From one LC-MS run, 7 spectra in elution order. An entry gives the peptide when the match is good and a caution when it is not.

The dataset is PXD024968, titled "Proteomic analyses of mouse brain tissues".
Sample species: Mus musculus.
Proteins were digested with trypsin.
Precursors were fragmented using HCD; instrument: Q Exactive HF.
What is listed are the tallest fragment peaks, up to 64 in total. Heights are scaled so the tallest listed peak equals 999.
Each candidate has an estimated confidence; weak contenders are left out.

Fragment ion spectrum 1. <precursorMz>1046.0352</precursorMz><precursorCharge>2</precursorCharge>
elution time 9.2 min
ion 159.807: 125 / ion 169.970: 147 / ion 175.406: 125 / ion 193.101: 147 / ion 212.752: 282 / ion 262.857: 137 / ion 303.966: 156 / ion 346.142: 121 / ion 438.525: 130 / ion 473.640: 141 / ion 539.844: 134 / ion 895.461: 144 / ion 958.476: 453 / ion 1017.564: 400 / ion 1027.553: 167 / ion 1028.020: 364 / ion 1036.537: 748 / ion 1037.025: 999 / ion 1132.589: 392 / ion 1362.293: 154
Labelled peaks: no assignments
Sequences that fit: no confident match

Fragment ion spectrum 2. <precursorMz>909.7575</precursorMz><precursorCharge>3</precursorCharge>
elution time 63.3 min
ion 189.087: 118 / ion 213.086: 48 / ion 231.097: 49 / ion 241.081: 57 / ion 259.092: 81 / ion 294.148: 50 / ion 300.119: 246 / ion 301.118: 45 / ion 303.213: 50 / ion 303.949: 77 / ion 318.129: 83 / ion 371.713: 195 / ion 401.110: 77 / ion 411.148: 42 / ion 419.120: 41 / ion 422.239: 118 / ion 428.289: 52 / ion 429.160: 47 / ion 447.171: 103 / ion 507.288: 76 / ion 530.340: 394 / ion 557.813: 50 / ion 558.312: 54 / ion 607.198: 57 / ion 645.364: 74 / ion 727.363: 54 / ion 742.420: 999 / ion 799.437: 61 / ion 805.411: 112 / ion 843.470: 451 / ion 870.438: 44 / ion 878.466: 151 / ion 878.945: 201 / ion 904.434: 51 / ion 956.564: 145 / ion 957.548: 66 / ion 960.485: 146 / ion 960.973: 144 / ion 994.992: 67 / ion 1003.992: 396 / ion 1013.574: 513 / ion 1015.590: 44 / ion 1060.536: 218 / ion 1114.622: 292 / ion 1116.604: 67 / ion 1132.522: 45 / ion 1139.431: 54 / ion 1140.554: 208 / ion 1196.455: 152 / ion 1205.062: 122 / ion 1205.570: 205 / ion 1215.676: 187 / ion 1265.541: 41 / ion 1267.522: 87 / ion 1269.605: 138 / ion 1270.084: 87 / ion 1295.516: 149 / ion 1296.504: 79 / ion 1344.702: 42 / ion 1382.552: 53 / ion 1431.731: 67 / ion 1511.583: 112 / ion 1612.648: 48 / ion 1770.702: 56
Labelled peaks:
300.119 b2-H2O
303.213 y2
318.129 b2
607.198 b4
994.992 y17-H2O^2+
1003.992 y17^2+
1060.536 y18^2+
1205.062 y20^2+
1205.570 y20^2+ iso1
Sequences that fit:
#1 WMC[Carbamidomethyl]ELIQGQKQGFQEDAEMNKR at M+1 (prob. 0.40)
#2 anything else (prob. 0.60)

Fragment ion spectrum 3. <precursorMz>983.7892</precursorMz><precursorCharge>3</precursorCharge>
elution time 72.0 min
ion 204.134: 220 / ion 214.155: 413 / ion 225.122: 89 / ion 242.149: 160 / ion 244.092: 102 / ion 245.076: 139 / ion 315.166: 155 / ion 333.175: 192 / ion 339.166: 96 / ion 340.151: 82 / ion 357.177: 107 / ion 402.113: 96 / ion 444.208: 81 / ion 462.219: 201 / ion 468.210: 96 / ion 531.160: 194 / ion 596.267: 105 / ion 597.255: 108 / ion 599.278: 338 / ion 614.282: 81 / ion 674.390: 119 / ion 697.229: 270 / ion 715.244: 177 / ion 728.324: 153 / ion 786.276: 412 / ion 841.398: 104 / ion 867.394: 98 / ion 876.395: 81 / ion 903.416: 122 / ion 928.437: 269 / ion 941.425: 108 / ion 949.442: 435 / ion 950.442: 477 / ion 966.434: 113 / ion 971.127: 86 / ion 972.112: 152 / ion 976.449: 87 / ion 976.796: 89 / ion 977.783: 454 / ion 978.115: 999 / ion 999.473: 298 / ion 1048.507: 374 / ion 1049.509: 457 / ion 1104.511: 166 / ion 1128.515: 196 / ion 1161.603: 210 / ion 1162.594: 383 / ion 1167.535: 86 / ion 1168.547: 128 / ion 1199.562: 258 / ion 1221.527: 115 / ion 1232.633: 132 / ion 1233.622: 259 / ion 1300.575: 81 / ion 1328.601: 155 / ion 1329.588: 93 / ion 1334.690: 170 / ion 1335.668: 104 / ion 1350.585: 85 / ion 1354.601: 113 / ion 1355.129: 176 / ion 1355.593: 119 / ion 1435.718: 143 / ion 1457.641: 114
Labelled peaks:
204.134 y2
214.155 a2
225.122 b2-NH3
242.149 b2
244.092 internal DQ
315.166 y3-H2O
333.175 y3
339.166 b3-H2O
340.151 b3-NH3
357.177 b3
444.208 y4-H2O
462.219 y4
468.210 b4-NH3
596.267 b5-H2O
597.255 b5-NH3
599.278 y5
614.282 b5
728.324 y6
841.398 y7
867.394 b15-NH3^2+
928.437 y8
941.425 b8-NH3
977.783 prec-H2O^3+
978.115 prec-NH3^3+
999.473 y9
1104.511 y20^2+
1128.515 y10
1167.535 b21-NH3^2+
1168.547 y21^2+
1199.562 y11
1300.575 b23-NH3^2+
1328.601 y12
1354.601 y24^2+
Sequences that fit:
#1 QIDQEKSELQASLEEAEASLEHEEGK plus a sodium ion in place of a proton (+21.982 Da), site not determined (prob. 0.90)
Protein's organism: Mus musculus

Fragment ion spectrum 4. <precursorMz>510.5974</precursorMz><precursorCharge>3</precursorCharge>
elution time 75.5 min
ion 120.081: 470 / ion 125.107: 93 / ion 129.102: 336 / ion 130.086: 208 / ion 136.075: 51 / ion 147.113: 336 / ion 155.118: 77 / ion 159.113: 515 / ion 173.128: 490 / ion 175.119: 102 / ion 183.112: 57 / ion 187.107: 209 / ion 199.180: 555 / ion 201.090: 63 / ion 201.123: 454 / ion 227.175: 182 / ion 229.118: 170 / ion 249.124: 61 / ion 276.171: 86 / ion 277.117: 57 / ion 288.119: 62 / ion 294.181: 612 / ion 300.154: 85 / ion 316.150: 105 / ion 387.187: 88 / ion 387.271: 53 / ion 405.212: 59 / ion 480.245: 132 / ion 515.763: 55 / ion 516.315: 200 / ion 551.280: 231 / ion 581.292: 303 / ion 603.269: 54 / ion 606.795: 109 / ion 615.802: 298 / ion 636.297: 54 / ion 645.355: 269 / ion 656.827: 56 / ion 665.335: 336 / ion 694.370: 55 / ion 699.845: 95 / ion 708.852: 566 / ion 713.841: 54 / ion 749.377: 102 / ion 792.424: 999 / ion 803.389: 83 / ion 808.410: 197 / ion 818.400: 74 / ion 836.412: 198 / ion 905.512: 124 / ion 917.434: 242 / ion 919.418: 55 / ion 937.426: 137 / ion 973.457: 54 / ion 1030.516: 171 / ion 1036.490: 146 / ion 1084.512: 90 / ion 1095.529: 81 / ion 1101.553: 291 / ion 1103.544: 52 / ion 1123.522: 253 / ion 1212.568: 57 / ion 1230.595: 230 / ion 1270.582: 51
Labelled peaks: no assignments
Sequences that fit: unassigned

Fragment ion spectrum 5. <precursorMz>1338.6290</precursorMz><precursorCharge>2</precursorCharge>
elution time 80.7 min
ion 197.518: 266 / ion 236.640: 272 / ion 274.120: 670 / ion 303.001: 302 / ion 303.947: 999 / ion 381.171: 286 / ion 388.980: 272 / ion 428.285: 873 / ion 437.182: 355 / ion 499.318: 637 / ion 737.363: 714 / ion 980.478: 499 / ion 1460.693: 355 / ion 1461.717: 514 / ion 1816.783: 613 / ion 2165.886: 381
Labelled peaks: no assignments
Sequences that fit: unidentified

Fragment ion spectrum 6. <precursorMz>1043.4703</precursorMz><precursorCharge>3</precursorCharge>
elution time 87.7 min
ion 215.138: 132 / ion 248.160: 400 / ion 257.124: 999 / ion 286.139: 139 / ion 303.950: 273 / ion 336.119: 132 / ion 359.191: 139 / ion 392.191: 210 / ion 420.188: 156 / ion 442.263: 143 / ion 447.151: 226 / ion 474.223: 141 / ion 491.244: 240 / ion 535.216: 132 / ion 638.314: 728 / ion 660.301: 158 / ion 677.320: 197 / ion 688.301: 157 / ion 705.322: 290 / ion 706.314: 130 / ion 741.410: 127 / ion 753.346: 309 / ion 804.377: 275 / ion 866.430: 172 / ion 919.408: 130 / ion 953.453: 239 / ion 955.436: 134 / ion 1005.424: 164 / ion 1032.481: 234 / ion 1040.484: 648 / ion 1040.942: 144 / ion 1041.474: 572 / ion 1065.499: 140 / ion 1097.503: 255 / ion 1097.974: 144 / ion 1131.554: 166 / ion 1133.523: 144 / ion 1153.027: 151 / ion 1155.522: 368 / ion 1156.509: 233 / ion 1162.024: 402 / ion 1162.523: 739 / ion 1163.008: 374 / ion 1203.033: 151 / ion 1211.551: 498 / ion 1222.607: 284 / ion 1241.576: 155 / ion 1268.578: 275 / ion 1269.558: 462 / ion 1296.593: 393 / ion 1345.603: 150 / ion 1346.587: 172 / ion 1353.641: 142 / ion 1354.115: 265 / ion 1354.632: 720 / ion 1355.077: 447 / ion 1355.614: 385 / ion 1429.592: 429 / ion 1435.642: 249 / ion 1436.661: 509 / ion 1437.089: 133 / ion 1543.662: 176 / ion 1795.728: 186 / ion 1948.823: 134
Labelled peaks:
215.138 internal TI
248.160 y2
257.124 b3
286.139 internal DGL
336.119 internal YDG
359.191 y3-H2O
392.191 a4
420.188 b4
474.223 y4-NH3
491.244 y4
535.216 b5
638.314 y5
677.320 a7
688.301 b7-NH3
705.322 b7
753.346 y6
804.377 b8
866.430 y7
953.453 y8
1040.484 y9
1155.522 y10
1163.008 y20^2+
1269.558 y11
1346.587 y24-NH3^2+
1355.077 y24^2+
1429.592 y12
1436.661 y25^2+
Sequences that fit:
#1 AGQYDGLVELATIC[Carbamidomethyl]ALC[Carbamidomethyl]NDSSLDFNETK with an aluminium ion in place of three protons (+23.958 Da); the site is not settled (prob. 0.90)
Protein's organism: Mus musculus

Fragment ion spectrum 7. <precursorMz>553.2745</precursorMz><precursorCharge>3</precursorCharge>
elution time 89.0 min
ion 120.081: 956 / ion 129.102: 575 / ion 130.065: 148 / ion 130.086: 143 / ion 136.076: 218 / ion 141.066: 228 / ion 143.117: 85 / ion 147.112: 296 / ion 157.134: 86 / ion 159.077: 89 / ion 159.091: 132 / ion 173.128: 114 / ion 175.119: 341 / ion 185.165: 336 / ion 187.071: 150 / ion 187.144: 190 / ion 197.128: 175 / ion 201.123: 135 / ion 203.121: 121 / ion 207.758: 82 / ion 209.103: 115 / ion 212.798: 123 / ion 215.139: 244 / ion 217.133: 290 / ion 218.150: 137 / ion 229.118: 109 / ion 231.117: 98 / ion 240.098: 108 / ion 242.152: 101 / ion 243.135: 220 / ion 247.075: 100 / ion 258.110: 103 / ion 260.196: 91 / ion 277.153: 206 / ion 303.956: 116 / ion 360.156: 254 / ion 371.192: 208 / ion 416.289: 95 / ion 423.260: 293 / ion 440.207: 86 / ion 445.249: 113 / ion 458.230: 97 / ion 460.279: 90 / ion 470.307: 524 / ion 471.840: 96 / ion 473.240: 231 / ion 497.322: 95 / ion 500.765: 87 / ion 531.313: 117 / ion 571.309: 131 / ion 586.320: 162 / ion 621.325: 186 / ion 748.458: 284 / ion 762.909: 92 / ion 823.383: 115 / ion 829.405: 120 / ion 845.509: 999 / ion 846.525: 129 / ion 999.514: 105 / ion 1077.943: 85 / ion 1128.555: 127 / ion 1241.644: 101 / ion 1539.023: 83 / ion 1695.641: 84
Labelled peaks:
120.081 Imm-F
129.102 y1-H2O
130.086 y1-NH3
147.112 y1
159.077 a2
187.071 b2
277.153 y5^2+
416.289 y4
473.240 internal MVIE
621.325 y11^2+
829.405 b8
999.514 y9
1128.555 y10
1241.644 y11
Sequences that fit:
#1 ADMVIEAVFEDLGVK, carrying a sodium ion in place of a proton (+21.982 Da) at an undetermined site (prob. 0.90)
Protein's organism: Mus musculus